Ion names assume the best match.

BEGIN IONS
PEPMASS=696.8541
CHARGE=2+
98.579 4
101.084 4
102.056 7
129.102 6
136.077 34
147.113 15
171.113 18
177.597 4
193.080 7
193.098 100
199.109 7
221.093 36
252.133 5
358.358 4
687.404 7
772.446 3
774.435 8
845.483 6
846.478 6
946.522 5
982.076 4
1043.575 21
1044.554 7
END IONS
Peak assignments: y1 +K 147.113 | y7 687.404 | y8 +S 774.435 | y9 +A 845.483 | y10 +T 946.522 | y11 +P 1043.575 | b2 +GY 221.093 | y1-H2O 129.102 | a2 193.098 | int GL 171.113 | int PT 199.109 | E immonium 102.056 | Y immonium 136.077
Call: GYEPTASGLADALK
ID confidence: 99%
Formula: C61H97N15O22 | Monoisotopic mass: 1391.6933 Da | Precursor error: +0.3 ppm | Share of listed intensity explained: 84% | Bond coverage: 7 of 13 | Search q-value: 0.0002 | From protein: Malate dehydrogenase (SMACR_08400, A0A8S8ZBS2) | Location: 73-86 | Precursor neutral mass: 1391.694 Da

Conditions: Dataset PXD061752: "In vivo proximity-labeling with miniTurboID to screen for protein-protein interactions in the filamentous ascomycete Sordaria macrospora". Origin (species): Sordaria macrospora. Sample details: material: mycelium, biotin affinity-enriched proteins; medium: Biomalt maize medium. The peptides come from proteins digested with trypsin. The mass spectrometer was Q Exactive HF. Where isotope peaks gave a fragment's charge, it was converted to its singly charged m/z.